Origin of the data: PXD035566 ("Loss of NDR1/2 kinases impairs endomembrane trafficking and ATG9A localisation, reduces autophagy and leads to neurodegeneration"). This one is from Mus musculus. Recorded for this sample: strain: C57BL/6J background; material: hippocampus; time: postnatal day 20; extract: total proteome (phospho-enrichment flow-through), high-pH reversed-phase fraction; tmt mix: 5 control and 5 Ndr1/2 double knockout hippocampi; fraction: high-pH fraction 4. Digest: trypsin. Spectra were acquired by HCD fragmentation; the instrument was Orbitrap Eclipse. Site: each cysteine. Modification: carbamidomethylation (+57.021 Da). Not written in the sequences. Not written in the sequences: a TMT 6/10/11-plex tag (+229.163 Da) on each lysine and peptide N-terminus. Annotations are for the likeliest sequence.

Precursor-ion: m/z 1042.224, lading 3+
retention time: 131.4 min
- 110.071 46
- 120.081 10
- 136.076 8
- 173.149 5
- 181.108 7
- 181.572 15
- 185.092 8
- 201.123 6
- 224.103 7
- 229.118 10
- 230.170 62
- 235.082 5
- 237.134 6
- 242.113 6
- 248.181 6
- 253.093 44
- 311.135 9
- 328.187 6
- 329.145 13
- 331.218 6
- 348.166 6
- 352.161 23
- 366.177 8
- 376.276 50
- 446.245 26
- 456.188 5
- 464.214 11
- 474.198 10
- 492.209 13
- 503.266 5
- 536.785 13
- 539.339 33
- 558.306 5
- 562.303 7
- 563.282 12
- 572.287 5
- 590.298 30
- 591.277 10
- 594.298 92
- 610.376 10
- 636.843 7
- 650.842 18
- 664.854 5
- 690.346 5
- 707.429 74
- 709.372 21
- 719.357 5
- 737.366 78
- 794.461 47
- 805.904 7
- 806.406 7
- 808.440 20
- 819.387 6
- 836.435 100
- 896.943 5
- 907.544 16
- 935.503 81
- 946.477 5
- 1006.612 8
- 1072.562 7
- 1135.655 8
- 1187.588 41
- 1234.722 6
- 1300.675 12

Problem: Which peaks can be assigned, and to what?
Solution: y1 +K (376.276), y2 +Y (539.339), y3 +A (610.376), y4 +P (707.429), y5 +S (794.461), y6 +I (907.544), y7 +V (1006.612), y8 +E (1135.655), y9 +V (1234.722), b1 +T (331.218), b2 +D (446.245), b3 +G (503.266), b4 +S (590.298), b5 +F (737.366), b6 +V (836.435), b7 +V (935.503), b8 +H (1072.562), b8^2+ (536.785), b9 +D (1187.588), b9^2+ (594.298), b10 +I (1300.675), b10^2+ (650.842), b4-H2O (572.287), b5-H2O (719.357), b14-H2O^2+ (805.904), a4 (562.303), a5 (709.372), a6 (808.440), int(PS) (185.092), int(IS) (201.123), int(PSG-H2O) (224.103), int(DI) (229.118), int(VH) (237.134), int(PSG) (242.113), int(HD) (253.093), int(VVE) (328.187), int(PSGS) (329.145), int(VHD) (352.161), int(HDI) (366.177), int(PSGSY) (492.209), int(PSGSYV) (591.277), H immonium (110.071), F immonium (120.081), Y immonium (136.076), intact tag (230.170), b14-H2O^2+ iso1 (806.406)

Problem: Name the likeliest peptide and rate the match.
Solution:
#1 TDGSFVVHDIPSGSYVVEVISPAYK, probability 99%

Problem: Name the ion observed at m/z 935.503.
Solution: Peak m/z 935.503 -> b7: the first 7 residues (TDGSFVV), charge 1+.

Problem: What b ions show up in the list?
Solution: b1, b2, b3, b4, b5, b6, b7, b8, b9 and b10.

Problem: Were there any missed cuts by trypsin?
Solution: It has none.